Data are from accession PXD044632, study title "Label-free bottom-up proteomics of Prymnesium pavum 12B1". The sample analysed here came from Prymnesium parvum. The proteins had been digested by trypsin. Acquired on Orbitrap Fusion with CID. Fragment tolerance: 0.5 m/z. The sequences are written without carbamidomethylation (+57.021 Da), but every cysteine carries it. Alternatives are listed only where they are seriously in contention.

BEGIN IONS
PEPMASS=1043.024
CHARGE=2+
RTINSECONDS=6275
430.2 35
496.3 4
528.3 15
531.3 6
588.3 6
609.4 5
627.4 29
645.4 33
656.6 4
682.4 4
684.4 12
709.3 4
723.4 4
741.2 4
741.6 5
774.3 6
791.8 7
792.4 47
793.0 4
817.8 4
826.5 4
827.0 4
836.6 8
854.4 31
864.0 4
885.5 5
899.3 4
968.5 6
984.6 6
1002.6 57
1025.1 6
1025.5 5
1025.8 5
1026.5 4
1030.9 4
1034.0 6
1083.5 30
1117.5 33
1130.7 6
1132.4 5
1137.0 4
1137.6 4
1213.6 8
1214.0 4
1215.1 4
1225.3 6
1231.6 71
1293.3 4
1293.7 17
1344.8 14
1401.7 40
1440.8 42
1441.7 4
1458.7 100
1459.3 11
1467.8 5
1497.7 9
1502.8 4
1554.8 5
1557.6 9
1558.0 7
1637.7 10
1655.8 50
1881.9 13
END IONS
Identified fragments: 430.2 [y4] | 531.3 [y5] | 588.3 [y6] | 645.4 [y7] | 792.4 [y8] | 1002.6 [y10] | 1117.5 [y11] | 1231.6 [y12] | 1344.8 [y13] | 1401.7 [y14] | 1458.7 [y15] | 1557.6 [y16] | 528.3 [b5] | 627.4 [b6] | 684.4 [b7] | 854.4 [b9] | 968.5 [b10] | 1083.5 [b11] | 1293.7 [b13] | 1440.8 [b14] | 1497.7 [b15] | 1554.8 [b16] | 1655.8 [b17] | 1881.9 [b19] | 774.3 [y8-H2O] | 984.6 [y10-H2O] | 1213.6 [y12-H2O] | 827.0 [y17-H2O++] | 609.4 [b6-H2O] | 723.4 [b8-H2O] | 836.6 [b9-H2O] | 1637.7 [b17-H2O] | 826.5 [a9] | 1034.0 [prec-H2O++]
Peptide: AVEDLVGGINDPIFGGTPEGK (0.99)
Formula: C92H145N23O32; Monoisotopic mass: 2084.0426 Da; Cleavages seen: 13 of 20; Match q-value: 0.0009; Protein's organism: Prymnesium parvum; Peptide ends: one end was not made by the enzyme; Order taken from the database: A1-L5, P12-I13, P18-E19, G20-K21